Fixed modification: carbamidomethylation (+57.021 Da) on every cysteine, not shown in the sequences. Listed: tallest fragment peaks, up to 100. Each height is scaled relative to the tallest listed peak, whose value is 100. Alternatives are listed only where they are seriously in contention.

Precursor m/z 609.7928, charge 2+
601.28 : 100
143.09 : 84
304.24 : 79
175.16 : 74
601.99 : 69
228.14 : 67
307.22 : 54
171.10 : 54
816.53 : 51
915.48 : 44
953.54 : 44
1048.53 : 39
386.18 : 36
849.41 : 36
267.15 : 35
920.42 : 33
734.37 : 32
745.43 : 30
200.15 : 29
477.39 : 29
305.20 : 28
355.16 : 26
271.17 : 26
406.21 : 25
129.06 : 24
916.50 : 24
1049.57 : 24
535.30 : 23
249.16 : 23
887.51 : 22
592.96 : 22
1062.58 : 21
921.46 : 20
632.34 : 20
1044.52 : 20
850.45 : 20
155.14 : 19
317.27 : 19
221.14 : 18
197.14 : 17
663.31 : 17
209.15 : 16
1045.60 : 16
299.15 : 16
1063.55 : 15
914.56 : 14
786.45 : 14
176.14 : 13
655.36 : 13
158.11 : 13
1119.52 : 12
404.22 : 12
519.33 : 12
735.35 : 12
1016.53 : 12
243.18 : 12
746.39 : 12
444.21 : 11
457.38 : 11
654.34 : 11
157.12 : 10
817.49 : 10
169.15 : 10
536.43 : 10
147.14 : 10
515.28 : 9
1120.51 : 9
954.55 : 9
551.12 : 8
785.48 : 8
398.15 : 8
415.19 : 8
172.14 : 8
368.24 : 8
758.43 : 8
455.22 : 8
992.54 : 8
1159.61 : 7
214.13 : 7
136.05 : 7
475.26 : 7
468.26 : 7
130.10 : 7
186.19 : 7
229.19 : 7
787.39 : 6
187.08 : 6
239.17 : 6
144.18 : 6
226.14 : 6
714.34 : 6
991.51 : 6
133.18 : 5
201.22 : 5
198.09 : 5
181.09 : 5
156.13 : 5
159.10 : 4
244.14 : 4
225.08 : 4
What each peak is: 147.14 = y1, 307.22 = y2, 406.21 = y3, 535.30 = y4, 663.31 = y5, 734.37 = y6, 849.41 = y7, 920.42 = y8, 991.51 = y9, 1048.53 = y10, 1119.52 = y11, 171.10 = b2, 228.14 = b3, 299.15 = b4, 129.06 = y1-H2O, 468.26 = b6-NH3, 143.09 = a2, 200.15 = a3, 271.17 = a4, 1044.52 = a11, 601.28 = parent-H2O^2, 536.43 = y4 isotope, 735.35 = y6 isotope, 850.45 = y7 isotope, 921.46 = y8 isotope, 1049.57 = y10 isotope, 1120.51 = y11 isotope
Top hit: VAGAADAQEVCK
Probability: 99%
Molecular formula: C49H83N15O19S; Explained intensity: 40%; Cleavages seen: 11 of 11; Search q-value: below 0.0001; Species: Mycolicibacterium smegmatis; Observed mass: 1217.571 Da; Stretches of unproven order: none

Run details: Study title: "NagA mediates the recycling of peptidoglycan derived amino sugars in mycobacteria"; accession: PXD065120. The sample was prepared from Mycolicibacterium smegmatis. Conditions of this sample: material: whole cells; medium: Middlebrook 7H9; time: mid-exponential phase (OD600 0.8); genotype: wild type. Proteolysis: trypsin. The spectra were recorded on Orbitrap Fusion. Fragment tolerance: 0.5 m/z.